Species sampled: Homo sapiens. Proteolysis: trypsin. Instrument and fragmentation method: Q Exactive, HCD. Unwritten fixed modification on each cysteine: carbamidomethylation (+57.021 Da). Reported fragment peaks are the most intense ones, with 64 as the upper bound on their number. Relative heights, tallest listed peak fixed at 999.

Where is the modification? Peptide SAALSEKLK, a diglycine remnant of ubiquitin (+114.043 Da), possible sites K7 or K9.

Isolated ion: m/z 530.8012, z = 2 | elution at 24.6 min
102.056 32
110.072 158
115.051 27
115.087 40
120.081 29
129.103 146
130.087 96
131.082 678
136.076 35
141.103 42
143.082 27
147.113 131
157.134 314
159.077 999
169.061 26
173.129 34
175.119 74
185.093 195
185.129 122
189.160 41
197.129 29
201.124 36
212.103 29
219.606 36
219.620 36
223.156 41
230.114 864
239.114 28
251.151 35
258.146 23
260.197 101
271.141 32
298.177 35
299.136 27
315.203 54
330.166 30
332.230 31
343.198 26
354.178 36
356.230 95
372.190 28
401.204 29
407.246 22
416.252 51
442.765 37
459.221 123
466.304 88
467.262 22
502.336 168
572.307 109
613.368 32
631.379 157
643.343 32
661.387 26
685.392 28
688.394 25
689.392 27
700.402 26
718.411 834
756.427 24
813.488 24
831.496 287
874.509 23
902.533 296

The modified residue is K7: SAALSEK[GG]LK. y1 at 147.113 and y2 at 260.197: consistent with K7, not with K9.

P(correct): 90%
Assigned peaks: Imm-E at 102.056, int AA-CO at 115.087, y1-H2O at 129.103, y1-NH3 at 130.087, a2 at 131.082, int AA at 143.082, y1 at 147.113, int AL-CO at 157.134, b2 at 159.077, int LS-CO at 173.129, int AL at 185.129, int LS at 201.124, b3-H2O at 212.103, b3 at 230.114, y2 at 260.197, a4 at 315.203, int LSE at 330.166, b4 at 343.198, int EK[GG]-H2O at 354.178, int K[GG]L at 356.230, int EK[GG] at 372.190, int ALSE at 401.204, y6-H2O^2 at 407.246, y6^2 at 416.252, y7-H2O^2 at 442.765, int SEK[GG] at 459.221, y3 at 502.336, int LSEK[GG] at 572.307, y4-H2O at 613.368, y4 at 631.379, y5-H2O at 700.402, y5 at 718.411, y6-H2O at 813.488, y6 at 831.496, y7 at 902.533